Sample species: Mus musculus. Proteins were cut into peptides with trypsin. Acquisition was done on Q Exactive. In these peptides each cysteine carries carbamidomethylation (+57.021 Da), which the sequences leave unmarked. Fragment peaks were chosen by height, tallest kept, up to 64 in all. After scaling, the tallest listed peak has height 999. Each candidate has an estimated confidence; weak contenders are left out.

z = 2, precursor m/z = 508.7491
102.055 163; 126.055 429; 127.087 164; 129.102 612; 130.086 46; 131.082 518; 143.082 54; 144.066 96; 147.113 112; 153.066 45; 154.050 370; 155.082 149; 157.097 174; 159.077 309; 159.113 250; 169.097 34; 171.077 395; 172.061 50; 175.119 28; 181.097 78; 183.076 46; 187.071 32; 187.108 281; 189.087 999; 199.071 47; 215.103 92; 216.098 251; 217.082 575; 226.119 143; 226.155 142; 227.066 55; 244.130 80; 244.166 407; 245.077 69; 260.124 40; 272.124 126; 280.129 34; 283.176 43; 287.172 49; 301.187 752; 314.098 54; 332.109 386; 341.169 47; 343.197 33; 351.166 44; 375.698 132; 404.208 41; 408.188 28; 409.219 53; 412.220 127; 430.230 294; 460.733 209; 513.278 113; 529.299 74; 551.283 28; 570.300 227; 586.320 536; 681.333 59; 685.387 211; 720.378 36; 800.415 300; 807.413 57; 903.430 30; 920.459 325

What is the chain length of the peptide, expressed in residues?
It contains 10 residues.

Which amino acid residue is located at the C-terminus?
Lysine, K.

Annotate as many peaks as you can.
y1: 147.113
y2: 244.166
y3: 301.187
y4: 430.230
y5: 529.299
y6: 586.320
y7: 685.387
y7^2: 343.197
y8: 800.415
b2: 217.082
b3: 332.109
y1-18: 129.102
y1-17: 130.086
y2-18: 226.155
y3-18: 283.176
y4-18: 412.220
b2-18: 199.071
b3-18: 314.098
a2: 189.087
GP-28 internal: 127.087
GP internal: 155.082
VG internal: 157.097
EG-28 internal: 159.077
EG internal: 187.071
DV-28 internal: 187.108
DV internal: 215.103
ED-18 internal: 227.066
ED internal: 245.077
DVG internal: 272.124
immonium E: 102.055

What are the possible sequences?
1. SEDVGVEGPK 99%

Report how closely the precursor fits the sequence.
The error is +1.4 ppm relative to the theoretical m/z of 508.7484.

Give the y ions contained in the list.
y1, y2, y3, y4, y5, y6, y7 and y8.